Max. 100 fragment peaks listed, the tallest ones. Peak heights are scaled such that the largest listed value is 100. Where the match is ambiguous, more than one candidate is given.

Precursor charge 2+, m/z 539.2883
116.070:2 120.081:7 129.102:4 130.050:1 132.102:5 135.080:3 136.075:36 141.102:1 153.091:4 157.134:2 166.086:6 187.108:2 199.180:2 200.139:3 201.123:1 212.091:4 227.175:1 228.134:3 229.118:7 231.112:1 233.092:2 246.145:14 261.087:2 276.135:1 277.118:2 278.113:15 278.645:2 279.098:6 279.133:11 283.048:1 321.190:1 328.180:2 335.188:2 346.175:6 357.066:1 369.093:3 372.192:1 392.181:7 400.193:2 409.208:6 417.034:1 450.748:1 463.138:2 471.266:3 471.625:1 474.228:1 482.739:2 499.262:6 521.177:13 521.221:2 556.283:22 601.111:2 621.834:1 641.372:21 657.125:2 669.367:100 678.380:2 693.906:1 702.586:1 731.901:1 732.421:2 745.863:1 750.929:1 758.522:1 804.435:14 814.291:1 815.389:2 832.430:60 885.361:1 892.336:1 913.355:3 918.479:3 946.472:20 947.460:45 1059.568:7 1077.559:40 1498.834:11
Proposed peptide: RENVGIYNL
ID confidence: firm, 99%
Alternatives: none close
Modified residues: none; Bonds covered: 6 of 8; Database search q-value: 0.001; Residues whose order the peaks leave open: R1-N3
Peak identities: 132.10 [y1], 136.08 [Imm-Y], 228.13 [y2-H2O], 229.12 [y2-NH3], 246.15 [y2], 278.11 [int. YN], 278.65 [b5++], 335.19 [b6++], 392.18 [y3-NH3], 400.19 [b3], 409.21 [y3], 471.27 [a4], 499.26 [b4], 556.28 [b5], 641.37 [a6], 669.37 [b6], 678.38 [y6], 804.44 [a7], 832.43 [b7], 918.48 [a8], 946.47 [b8]

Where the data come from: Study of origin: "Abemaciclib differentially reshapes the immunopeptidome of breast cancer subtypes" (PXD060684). Sample species: Homo sapiens. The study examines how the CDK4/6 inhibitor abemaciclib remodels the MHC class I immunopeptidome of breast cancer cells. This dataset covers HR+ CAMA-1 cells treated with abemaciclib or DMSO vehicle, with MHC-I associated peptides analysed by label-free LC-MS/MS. Conditions of this sample: strain: CAMA-1; material: cell line; health: breast adenocarcinoma (HR+); treatment: abemaciclib. The analysis was done without digesting the sample with a protease. Instrument = LTQ FT.